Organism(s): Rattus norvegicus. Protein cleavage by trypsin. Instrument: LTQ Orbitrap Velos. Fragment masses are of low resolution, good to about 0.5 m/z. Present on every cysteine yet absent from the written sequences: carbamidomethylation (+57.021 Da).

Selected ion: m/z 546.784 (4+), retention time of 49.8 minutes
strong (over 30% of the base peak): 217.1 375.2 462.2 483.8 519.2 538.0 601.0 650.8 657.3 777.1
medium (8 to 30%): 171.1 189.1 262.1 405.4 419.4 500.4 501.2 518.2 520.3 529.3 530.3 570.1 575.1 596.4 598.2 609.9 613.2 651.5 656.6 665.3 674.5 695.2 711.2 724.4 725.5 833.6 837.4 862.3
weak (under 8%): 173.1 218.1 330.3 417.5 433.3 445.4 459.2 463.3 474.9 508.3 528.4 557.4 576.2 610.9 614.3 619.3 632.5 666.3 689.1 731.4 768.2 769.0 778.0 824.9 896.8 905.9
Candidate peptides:
1. TDLEHQIESLKEELGSLSR (prob. 99%)
Formula: C92H154N26O35
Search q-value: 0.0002
Order taken from the database: S9-E13, S18-R19
Assignments: 262.1 y2; 375.2 y3; 462.2 y4; 519.2 y5; 632.5 y6; 609.9 y11 2+; 674.5 y12 2+; 695.2 y18 3+; 217.1 b2; 330.3 b3; 459.2 b4; 596.4 b5; 724.4 b6; 837.4 b7; 419.4 b7 2+; 483.8 b8 2+; 777.1 b13 2+; 833.6 b14 2+; 862.3 b15 2+; 189.1 a2; 518.2 b9-H2O 2+ or b13 3+; 463.3 y4 isotope; 520.3 y5 isotope